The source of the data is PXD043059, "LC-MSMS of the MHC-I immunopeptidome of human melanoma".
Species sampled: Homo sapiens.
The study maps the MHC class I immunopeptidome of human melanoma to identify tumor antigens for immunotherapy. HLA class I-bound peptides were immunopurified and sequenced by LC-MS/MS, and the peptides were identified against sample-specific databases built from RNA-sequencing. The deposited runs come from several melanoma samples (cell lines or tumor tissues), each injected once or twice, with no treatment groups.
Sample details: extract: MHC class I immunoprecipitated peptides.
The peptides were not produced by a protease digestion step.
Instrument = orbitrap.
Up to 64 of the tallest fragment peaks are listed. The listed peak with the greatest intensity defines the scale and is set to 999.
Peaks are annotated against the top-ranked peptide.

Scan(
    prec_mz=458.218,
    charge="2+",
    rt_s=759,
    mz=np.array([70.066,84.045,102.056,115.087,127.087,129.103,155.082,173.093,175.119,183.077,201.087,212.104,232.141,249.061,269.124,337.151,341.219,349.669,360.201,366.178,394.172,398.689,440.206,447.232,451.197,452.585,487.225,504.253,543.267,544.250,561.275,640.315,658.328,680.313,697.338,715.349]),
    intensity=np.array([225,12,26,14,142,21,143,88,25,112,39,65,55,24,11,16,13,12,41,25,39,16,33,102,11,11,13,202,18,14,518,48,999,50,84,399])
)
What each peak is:
175.119  y1
232.141  y2
360.201  y3
447.232  y4
504.253  y5
561.275  y6
658.328  y7
715.349  y8
201.087  b2
487.225  y5-NH3
543.267  y6-H2O
544.250  y6-NH3
640.315  y7-H2O
697.338  y8-H2O
349.669  y8-NH3 2+
183.077  b2-H2O
337.151  b4-H2O
394.172  b5-H2O
451.197  b6-H2O
102.056  a1
173.093  a2
127.087  int. GP-CO
155.082  int. GP
212.104  int. GPG
269.124  int. GPGG
70.066  imm(P)
84.045  imm(E-H2O)
Best hit: EAGPGGSQGR
Estimated probability: 0.99
Modified residues: none
Calculated monoisotopic mass: 914.4206 Da
Matched intensity: 94%
Backbone bonds with an ion: 8 of 9
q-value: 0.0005
Protein's organism: Homo sapiens
Residues the ladder does not order: E1-A2